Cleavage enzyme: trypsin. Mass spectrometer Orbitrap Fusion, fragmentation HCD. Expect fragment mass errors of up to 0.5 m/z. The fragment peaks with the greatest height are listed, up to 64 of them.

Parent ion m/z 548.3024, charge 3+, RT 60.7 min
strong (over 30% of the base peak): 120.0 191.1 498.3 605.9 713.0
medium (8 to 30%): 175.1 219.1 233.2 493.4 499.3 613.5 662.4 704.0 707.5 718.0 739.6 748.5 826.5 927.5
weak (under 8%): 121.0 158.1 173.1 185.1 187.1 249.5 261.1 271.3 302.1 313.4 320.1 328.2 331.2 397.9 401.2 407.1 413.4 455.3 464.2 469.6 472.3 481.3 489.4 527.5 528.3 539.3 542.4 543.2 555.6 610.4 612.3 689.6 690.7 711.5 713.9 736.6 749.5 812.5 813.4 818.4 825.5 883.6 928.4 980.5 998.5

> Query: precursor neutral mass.
1641.885 Da, obtained as 3 × (m/z − 1.00728).

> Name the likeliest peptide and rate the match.
FATLTRQPDDPLLR
P(correct): 0.99

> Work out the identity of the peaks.
| m/z | ion |
|---|---|
| 120.0 | immonium F |
| 158.1 | y1-NH3 |
| 175.1 | y1 |
| 191.1 | a2 |
| 219.1 | b2 |
| 302.1 | b3-H2O |
| 320.1 | b3 |
| 413.4 | y7²⁺ |
| 481.3 | y4-NH3 |
| 493.4 | y13-H2O³⁺ |
| 498.3 | y4 |
| 499.3 | y4 isotope |
| 605.9 | y10²⁺ |
| 613.5 | y5 |
| 662.4 | y11²⁺ or a6 |
| 704.0 | y12-H2O²⁺ |
| 713.0 | y12²⁺ |
| 739.6 | y13-H2O²⁺ |
| 748.5 | y13²⁺ |
| 818.4 | b7 |
| 825.5 | y7 |

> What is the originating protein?
Aspartate/tyrosine/aromatic aminotransferase (HKX05_06780, A0A7Y7QUG7, Sphingomonas sanguinis), residues 3 to 16; it is shared, with other genes numbering 4.

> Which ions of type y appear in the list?
y1, y4, y5, y7, y10, y12 and y13.